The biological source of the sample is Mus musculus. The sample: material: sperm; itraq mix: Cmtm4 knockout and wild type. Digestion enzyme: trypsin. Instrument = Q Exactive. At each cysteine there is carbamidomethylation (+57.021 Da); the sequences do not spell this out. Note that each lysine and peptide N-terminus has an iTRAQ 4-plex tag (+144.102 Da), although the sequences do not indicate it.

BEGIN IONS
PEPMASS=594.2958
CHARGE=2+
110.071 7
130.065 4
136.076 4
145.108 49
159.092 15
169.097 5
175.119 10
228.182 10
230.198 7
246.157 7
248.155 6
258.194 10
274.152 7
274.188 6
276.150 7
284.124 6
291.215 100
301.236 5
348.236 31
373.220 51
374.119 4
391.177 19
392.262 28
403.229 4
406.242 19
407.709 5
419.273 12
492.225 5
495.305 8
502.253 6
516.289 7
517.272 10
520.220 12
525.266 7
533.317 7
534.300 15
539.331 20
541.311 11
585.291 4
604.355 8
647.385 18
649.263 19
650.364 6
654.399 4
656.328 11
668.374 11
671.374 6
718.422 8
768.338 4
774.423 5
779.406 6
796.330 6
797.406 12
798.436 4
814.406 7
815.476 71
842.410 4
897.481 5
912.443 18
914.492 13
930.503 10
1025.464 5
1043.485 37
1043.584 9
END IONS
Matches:
- MDEEFTK	0.99
Molecular formula: C46[13C]6H82N10[15N]2O17S
Calculated mass: 1186.5784 Da
Precursor error: -1.1 ppm
Matched intensity: 39%
Bonds covered: 6 of 6
Protein match: Eukaryotic translation initiation factor 3 subunit C (Eif3c, Q8R1B4)
Neutral mass: 1186.577 Da
Order not shown by the fragments: none
Annotated peaks: y1 (291.22); y2 (392.26); y3 (539.33); y4 (668.37); y6 (912.44); b1 (276.15); b2 (391.18); b3 (520.22); b4 (649.26); b5 (796.33); y1-17 (274.19); y4-18 (650.36); y5-18 (779.41); a1 (248.16); a3 (492.23); a5 (768.34); precursor-18^2 (585.29); int(DEE) (374.12); cleaved tag (145.11)